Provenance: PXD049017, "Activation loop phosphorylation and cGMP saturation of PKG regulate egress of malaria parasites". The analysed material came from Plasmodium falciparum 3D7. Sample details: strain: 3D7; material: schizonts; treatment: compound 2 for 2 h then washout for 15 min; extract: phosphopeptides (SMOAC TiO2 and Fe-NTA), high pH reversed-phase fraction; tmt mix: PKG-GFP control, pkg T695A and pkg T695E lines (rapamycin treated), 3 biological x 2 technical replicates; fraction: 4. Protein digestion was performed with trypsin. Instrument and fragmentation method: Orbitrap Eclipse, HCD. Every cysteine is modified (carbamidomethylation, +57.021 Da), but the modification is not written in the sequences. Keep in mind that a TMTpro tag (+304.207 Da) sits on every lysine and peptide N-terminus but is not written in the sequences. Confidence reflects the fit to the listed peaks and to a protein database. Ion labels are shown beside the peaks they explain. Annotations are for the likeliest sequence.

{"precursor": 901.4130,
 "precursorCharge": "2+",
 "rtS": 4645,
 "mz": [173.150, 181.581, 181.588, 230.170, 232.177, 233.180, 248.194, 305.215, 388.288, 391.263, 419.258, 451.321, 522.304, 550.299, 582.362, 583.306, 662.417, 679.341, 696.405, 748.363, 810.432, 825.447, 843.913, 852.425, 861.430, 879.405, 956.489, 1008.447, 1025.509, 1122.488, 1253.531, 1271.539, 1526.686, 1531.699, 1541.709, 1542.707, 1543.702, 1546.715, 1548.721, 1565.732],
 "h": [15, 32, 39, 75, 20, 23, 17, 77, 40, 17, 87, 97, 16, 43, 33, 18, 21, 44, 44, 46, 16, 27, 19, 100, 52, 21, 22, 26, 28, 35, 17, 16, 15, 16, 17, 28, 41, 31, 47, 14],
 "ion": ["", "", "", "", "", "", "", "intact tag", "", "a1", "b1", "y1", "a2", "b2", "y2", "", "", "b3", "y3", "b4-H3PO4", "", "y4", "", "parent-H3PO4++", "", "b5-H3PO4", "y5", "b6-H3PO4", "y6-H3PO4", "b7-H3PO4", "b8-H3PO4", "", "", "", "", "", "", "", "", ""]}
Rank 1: NMES[Phospho]MENMK
Confidence: very high
Error: +0.4 ppm
Share of listed intensity explained: 56%
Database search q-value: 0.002
Protein's organism: Plasmodium falciparum
Measured neutral mass: 1800.811 Da
Order taken from the database: none